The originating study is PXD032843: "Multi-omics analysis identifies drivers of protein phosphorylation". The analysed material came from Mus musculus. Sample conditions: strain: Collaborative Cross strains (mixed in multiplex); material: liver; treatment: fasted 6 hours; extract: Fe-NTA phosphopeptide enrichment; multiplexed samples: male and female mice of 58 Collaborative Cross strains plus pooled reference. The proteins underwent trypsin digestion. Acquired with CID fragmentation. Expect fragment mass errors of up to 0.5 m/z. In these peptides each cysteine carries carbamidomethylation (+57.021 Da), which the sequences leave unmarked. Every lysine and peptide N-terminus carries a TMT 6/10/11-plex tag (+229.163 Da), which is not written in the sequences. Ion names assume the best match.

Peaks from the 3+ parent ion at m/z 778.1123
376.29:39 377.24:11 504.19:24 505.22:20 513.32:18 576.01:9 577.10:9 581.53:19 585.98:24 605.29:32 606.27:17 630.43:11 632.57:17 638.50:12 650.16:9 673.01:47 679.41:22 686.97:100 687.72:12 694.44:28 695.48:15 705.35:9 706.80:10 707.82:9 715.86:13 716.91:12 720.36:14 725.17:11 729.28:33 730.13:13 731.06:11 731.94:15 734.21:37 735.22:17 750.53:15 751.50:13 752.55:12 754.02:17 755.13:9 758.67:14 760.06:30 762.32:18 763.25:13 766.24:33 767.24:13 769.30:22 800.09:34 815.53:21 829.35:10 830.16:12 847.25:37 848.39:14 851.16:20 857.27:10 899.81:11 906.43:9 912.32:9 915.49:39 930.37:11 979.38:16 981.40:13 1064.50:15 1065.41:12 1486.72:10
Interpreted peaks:
376.29: y1 +K
504.19: y2 +Q
605.29: y3 +T
734.21: y4 +E
847.25: y5 +L
585.98: y8 2+ +PLI
513.32: b3 +GLL
981.40: b7
630.43: b9 2+ +T[Phospho]P
686.97: b10 2+ +L
800.09: b12 2+ +IL
915.49: b14 2+ +ET
979.38: b15 2+ +Q
829.35: y5-H2O
1064.50: b8-H3PO4
694.44: b11-H3PO4 2+
815.53: b13-H3PO4 2+
581.53: b9-H3PO4 2+ or b8 2+
377.24: y1 isotope
606.27: y3 isotope
735.22: y4 isotope
848.39: y5 isotope
1065.41: b8-H3PO4 isotope
First choice: GLLPEELT[Phospho]PLILETQK
Match probability: 99%
Elemental formula: C98[13C]8H181N20[15N]2O33P
Theoretical neutral mass: 2331.3108 Da
Error: +1.8 ppm
Explained intensity: 49%
Cleavages seen: 10 of 15
From protein: Electron transfer flavoprotein subunit alpha, mitochondrial (Etfa, Q99LC5)
Taxon: Mus musculus
Measured neutral mass: 2331.315 Da